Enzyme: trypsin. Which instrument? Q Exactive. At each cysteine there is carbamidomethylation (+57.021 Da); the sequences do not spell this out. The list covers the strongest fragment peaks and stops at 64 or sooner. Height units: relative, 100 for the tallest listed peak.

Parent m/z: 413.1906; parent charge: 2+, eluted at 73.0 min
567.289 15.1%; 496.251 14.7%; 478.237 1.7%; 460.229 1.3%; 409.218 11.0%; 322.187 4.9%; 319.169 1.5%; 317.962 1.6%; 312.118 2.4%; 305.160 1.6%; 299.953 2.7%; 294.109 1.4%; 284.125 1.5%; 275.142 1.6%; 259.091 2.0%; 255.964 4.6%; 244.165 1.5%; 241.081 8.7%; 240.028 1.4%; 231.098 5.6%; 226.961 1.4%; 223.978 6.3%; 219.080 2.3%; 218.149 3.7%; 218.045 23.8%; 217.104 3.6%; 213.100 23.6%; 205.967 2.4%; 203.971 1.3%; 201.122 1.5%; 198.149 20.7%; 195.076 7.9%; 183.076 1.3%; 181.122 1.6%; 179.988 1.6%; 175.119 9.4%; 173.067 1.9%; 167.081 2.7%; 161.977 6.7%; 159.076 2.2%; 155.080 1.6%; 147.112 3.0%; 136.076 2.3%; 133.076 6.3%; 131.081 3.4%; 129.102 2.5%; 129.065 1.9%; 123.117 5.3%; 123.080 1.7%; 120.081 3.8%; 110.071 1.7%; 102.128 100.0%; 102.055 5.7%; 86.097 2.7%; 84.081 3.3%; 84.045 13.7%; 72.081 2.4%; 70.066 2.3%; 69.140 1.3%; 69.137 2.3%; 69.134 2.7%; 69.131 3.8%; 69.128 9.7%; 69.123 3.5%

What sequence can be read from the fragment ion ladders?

A neutral mass of 824.367 Da follows from the precursor at m/z 413.1906 with charge 2+.

In the y series, reading runs from the C-terminus and begins at water plus a proton (19.018):
y1 175.119: +156.101 = R
y2 322.187: +147.068 = F
y3 409.218: +87.031 = S
y4 496.251: +87.033 = S
y5 567.289: +71.038 = A
Step from the final y ion to the whole peptide (MH+): 258.08 = a mass that would fit E + E

The steps fix {258.08}ASSFR, where a mass stands for residues that they leave open.

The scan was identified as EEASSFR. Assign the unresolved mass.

Gap 258.08 -> EE (258.085)
Whole peptide: calculated 824.366 Da, measured 824.367.

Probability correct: 0.99
Assignments:
* 567.29 = y5
* 496.25 = y4
* 84.05 = imm E-H2O
* 409.22 = y3
* 175.12 = y1
* 241.08 = b2-H2O
* 102.06 = a1
* 231.10 = a2
* 322.19 = y2
* 120.08 = imm F
* 312.12 = b3-H2O
* 259.09 = b2
* 478.24 = y4-H2O
* 305.16 = y2-NH3
* 275.14 = y5-H2O^2+